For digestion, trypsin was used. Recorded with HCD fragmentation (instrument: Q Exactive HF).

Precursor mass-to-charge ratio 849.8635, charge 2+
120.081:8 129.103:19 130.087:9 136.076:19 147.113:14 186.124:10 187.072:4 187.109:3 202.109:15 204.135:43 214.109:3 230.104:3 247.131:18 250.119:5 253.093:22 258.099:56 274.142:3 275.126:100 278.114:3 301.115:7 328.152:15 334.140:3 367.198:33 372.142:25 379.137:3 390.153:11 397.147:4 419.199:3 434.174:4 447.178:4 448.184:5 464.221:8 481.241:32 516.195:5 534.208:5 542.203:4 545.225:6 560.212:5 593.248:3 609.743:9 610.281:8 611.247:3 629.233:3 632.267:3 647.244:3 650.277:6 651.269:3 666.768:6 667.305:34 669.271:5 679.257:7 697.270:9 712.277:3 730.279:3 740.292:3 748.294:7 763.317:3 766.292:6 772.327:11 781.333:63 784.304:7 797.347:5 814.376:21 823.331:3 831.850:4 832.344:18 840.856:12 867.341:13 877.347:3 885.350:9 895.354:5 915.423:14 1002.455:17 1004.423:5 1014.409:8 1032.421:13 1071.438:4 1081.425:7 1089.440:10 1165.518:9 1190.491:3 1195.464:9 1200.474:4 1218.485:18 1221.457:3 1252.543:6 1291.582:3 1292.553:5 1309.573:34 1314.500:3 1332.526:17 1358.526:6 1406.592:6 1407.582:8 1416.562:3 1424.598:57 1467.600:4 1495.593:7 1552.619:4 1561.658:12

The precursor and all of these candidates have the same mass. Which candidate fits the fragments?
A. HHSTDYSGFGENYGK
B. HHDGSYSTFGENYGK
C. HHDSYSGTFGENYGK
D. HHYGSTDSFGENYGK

Chosen: B (HHDGSYSTFGENYGK). Ion types: b and y; matched: 22 for A, 32 for B, 26 for C and 22 for D.

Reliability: very strong, 99%
Peak labels: 120.081: imm(F) | 129.103: y1-H2O | 130.087: y1-NH3 | 136.076: imm(Y) | 147.113: y1 | 186.124: y2-H2O | 187.072: int(GE) | 187.109: y2-NH3 | 204.135: y2 | 247.131: a2 | 250.119: int(NY-CO) | 253.093: int(HD) | 275.126: b2 | 278.114: int(NY) | 301.115: int(GEN) | 334.140: int(FGE) | 367.198: y3 | 372.142: b3-H2O | 390.153: b3 | 397.147: int(HDGS) | 434.174: b8-H2O^2 | 447.178: b4 | 448.184: int(FGEN) | 481.241: y4 | 516.195: b5-H2O | 534.208: b5 | 545.225: b10^2 | 609.743: b11^2 | 610.281: y5 | 650.277: y6-NH3 | 666.768: b12^2 | 667.305: y6 | 669.271: a6 | 679.257: b6-H2O | 697.270: b6 | 748.294: b13^2 | 766.292: b7-H2O | 772.327: y14-H2O^2 | 781.333: y14^2 | 784.304: b7 | 797.347: y7-NH3 | 814.376: y7 | 840.856: p-H2O^2 | 867.341: b8-H2O | 885.350: b8 | 915.423: y8 | 1002.455: y9 | 1004.423: a9 | 1014.409: b9-H2O | 1032.421: b9 | 1071.438: b10-H2O | 1089.440: b10 | 1165.518: y10 | 1190.491: a11 | 1200.474: b11-H2O | 1218.485: b11 | 1252.543: y11 | 1292.553: y12-NH3 | 1309.573: y12 | 1332.526: b12 | 1406.592: y13-H2O | 1407.582: y13-NH3 | 1424.598: y13 | 1467.600: a13 | 1495.593: b13 | 1552.619: b14 | 1561.658: y14